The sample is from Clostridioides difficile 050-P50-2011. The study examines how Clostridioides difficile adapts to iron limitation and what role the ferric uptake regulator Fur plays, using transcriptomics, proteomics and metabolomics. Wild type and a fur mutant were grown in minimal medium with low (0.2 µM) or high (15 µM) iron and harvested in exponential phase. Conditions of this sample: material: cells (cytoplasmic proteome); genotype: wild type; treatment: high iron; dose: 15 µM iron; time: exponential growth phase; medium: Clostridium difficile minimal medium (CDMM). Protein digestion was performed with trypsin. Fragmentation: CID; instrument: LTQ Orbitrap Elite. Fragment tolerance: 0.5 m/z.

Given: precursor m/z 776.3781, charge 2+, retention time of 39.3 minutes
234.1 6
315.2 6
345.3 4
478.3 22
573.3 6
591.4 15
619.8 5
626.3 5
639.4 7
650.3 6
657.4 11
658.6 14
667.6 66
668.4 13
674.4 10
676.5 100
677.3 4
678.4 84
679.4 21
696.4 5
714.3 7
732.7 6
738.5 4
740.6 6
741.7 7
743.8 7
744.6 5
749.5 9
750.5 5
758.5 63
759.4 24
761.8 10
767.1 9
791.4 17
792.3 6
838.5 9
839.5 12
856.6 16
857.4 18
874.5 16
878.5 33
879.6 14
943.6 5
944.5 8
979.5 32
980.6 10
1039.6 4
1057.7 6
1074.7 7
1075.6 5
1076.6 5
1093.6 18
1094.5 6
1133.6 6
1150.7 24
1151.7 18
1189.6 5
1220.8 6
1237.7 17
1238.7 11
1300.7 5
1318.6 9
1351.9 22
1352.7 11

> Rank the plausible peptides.
SINSGNTSISLDESK (confidence 99%)

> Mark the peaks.
234.1 (y2+ +SK); 478.3 (y4+ +DE); 591.4 (y5+ +L); 678.4 (y6+ +S); 791.4 (y7+ +I); 878.5 (y8+ +S); 979.5 (y9+ +T); 1093.6 (y10+ +N); 1150.7 (y11+ +G); 1237.7 (y12+ +S); 1351.9 (y13+ +N); 676.5 (y13++); 315.2 (b3+ +SIN); 674.4 (b7+); 874.5 (b9+ +SI); 1074.7 (b11+ +SL); 1189.6 (b12+ +D); 1318.6 (b13+ +E); 345.3 (y3-H2O+); 1133.6 (y11-NH3+); 1220.8 (y12-NH3+); 667.6 (y13-H2O++); 657.4 (b7-NH3+); 856.6 (b9-H2O+); 857.4 (b9-NH3+); 943.6 (b10-H2O+); 944.5 (b10-NH3+); 1057.7 (b11-NH3+); 1300.7 (b13-H2O+); 679.4 (y6+ 13C); 792.3 (y7+ 13C); 879.6 (y8+ 13C); 980.6 (y9+ 13C); 1094.5 (y10+ 13C); 1151.7 (y11+ 13C); 1238.7 (y12+ 13C); 1352.7 (y13+ 13C)

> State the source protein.
Peptidoglycan-binding exported protein (SAMEA1402366_02389, A0AB74R4Y5), residues 191 to 205 (shared; other genes: 4).

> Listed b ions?
b3, b7, b9, b11, b12 and b13.

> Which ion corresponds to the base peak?
At m/z 676.5 the ion is y13++, which denotes the last 13 residues (NSGNTSISLDESK), charge 2+.

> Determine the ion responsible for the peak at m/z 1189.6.
Identity of m/z 1189.6: b12+ - the first 12 residues (SINSGNTSISLD), charge 1+.